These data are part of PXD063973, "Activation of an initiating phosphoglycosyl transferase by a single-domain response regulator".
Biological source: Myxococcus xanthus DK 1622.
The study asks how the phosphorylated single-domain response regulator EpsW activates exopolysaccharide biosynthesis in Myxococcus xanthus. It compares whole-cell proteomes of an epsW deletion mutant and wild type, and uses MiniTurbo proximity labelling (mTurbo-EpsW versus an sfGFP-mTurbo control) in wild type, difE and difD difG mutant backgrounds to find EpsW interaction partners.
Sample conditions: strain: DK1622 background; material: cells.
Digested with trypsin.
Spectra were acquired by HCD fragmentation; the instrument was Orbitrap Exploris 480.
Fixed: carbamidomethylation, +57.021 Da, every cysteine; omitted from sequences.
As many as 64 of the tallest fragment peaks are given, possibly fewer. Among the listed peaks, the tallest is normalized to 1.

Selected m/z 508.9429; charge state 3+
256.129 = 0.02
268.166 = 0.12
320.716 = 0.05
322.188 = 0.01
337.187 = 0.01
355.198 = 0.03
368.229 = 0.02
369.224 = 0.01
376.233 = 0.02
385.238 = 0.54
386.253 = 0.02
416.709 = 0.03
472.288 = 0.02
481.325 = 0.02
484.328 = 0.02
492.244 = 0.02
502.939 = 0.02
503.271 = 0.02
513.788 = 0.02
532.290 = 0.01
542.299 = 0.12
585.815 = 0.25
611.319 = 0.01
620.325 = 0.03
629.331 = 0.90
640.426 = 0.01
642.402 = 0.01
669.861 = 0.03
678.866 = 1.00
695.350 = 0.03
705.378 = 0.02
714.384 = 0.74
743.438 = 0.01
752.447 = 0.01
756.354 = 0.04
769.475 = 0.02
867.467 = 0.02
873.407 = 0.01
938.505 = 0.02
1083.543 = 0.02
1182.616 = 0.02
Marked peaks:
- y4, 484.328
- y5, 640.426
- y5 2+, 320.716
- y6, 769.475
- y6 2+, 385.238
- y9 2+, 513.788
- y10 2+, 542.299
- y11 2+, 585.815
- y12 2+, 629.331
- y13 2+, 678.866
- y14 2+, 714.384
- b3, 268.166
- b4, 355.198
- b9, 756.354
- y3-NH3, 368.229
- y6-NH3, 752.447
- y6-H2O 2+, 376.233
- y7-NH3, 867.467
- y8-NH3, 938.505
- y12-H2O 2+, 620.325
- y13-H2O 2+, 669.861
- y14-H2O 2+, 705.378
- b4-H2O, 337.187
- parent-H2O 3+, 502.939
- parent-NH3 3+, 503.271
Peptide candidates:
* PAVSSGAADERVPLR (very strong)
PTMs: none; Elemental formula: C64H109N21O22; Calculated mass: 1523.8056 Da; Mass error: +0.8 ppm; Bonds covered: 9 of 14; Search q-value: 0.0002; Protein match: Dihydrolipoamide acetyltransferase component of pyruvate dehydrogenase complex (MXAN_4217, Q1D4N1); Measured neutral mass: 1523.807 Da; Order not fixed by the main ion series: A7-D9, V12-R15